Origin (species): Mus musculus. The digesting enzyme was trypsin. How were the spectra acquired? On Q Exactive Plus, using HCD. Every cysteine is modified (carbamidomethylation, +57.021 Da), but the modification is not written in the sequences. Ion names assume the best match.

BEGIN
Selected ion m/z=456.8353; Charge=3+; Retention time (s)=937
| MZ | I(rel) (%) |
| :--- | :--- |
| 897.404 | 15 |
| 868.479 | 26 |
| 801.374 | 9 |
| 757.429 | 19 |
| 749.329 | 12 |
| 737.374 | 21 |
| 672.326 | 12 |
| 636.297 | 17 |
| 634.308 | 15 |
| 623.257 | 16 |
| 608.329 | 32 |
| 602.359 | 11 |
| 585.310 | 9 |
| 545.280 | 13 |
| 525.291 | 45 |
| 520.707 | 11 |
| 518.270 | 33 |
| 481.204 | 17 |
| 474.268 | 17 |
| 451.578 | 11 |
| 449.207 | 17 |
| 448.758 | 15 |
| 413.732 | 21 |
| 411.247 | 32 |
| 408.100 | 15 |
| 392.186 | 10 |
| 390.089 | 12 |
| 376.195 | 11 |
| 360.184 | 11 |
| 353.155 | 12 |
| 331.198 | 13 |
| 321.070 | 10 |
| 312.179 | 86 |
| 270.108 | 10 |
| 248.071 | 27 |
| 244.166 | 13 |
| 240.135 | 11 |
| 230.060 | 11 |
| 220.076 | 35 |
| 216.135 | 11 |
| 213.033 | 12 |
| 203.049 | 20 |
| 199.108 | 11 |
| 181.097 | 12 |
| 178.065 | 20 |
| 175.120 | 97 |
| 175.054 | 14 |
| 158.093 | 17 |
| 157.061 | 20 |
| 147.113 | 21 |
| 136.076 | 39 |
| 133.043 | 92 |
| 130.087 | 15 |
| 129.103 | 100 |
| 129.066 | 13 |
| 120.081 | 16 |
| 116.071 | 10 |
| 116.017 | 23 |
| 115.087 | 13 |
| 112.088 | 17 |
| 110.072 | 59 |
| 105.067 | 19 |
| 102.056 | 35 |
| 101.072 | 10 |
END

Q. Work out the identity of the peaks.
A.
- 102.056: E immonium
- 110.072: H immonium
- 112.088: R-NH3 immonium
- 133.043: a(1)
- 158.093: y(1)-NH3
- 175.120: y(1)
- 220.076: a(2)
- 230.060: b(2)-H2O
- 248.071: b(2)
- 312.179: y(2)
- 390.089: b(3)-H2O
- 392.186: y(6)-H2O^2+
- 408.100: b(3)
- 411.247: y(3)
- 449.207: y(7)-CH4SO^2+
- 481.204: y(7)^2+
- 525.291: y(4)
- 608.329: y(5)-CH4SO
- 672.326: y(5)
- 737.374: y(6)-CH4SO
- 801.374: y(6)
- 897.404: y(7)-CH4SO

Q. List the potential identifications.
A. CSCCEM(ox)NVHR [99%]

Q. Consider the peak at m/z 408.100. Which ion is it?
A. Peak m/z 408.100 -> b(3): the first 3 residues (CSC), charge 1+.